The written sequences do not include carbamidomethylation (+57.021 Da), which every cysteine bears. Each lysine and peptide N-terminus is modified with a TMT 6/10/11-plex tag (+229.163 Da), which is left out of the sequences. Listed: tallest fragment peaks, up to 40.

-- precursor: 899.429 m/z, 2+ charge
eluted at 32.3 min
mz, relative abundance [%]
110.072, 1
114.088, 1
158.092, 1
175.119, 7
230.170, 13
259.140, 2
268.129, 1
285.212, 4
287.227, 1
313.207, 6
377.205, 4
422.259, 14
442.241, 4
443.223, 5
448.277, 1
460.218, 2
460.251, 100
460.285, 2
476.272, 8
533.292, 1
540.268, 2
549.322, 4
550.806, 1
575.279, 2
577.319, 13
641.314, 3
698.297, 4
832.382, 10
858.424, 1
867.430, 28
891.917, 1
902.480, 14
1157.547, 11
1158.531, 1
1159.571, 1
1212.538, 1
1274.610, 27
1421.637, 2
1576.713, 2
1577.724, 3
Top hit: M[Oxidation]YTPLDQEDPSTR (firm, 99%)
Modifications: oxidation on M1; Theoretical neutral mass: 1796.8454 Da; Share of listed intensity explained: 84%
Matched peaks: 158.092 = y1-NH3, 175.119 = y1, 230.170 = intact tag, 259.140 = y2-NH3, 377.205 = b1, 442.241 = y4-H2O, 443.223 = y4-NH3, 460.251 = y4, 476.272 = b2-CH4SO, 540.268 = b2, 575.279 = y5, 577.319 = b3-CH4SO, 641.314 = b3, 698.297 = int(PLDQED), 832.382 = y7, 867.430 = prec-CH4SO²⁺, 902.480 = b6-CH4SO, 1157.547 = y10, 1274.610 = b9-CH4SO, 1421.637 = y12

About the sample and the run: The biological source of the sample is Rattus norvegicus. Proteins were proteolysed with trypsin. MS/MS on Q Exactive, fragmentation by HCD.